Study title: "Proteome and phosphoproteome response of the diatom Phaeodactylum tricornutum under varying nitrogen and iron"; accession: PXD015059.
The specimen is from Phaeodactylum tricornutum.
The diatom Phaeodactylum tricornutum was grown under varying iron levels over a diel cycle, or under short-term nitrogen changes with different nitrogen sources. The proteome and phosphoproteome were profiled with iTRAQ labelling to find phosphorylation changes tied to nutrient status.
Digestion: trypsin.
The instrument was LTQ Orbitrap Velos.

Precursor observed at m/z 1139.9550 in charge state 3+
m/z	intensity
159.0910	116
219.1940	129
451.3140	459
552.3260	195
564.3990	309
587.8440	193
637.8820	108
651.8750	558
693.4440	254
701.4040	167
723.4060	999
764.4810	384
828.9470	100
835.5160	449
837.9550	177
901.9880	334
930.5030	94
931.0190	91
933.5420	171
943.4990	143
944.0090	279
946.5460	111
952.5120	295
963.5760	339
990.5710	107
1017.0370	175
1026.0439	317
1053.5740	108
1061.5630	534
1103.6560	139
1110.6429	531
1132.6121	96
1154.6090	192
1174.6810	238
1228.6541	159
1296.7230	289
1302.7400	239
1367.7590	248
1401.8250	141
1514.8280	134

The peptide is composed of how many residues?
Its length is 25 residues.

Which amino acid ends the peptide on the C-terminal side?
K = lysine.

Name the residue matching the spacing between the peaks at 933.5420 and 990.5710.
Difference 57.0290, in line with glycine (G) (residue mass 57.0215).

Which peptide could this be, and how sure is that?
[+304.2054]-RFDPLGLAQVGSEQTFAWFQAAELK[+304.2054]
Confidence: 99%

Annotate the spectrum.
b3 723.4060; b9^2 651.8750; b17^2 1061.5630; y7 1110.6429; y1 451.3140; y5 835.5160; y4 764.4810; y6 963.5760; b14^2 901.9880; b16^2 1026.0439; y2 564.3990; b15^2 952.5120; y8 1296.7230; b15-NH3^2 944.0090; y3 693.4440; y9 1367.7590; b9 1302.7400; b8 1174.6810; b7^2 552.3260; b8^2 587.8440; b18^2 1154.6090; b13^2 837.9550; b16-H2O^2 1017.0370; b5 933.5420; b10^2 701.4040; b15-H2O^2 943.4990; b10 1401.8250; b7 1103.6560; y10 1514.8280; Imm-W 159.0910; y6-NH3 946.5460; b6 990.5710; b13-H2O^2 828.9470

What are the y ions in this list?
y1, y2, y3, y4, y5, y6, y7, y8, y9 and y10.

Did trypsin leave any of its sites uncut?
1, namely after R1.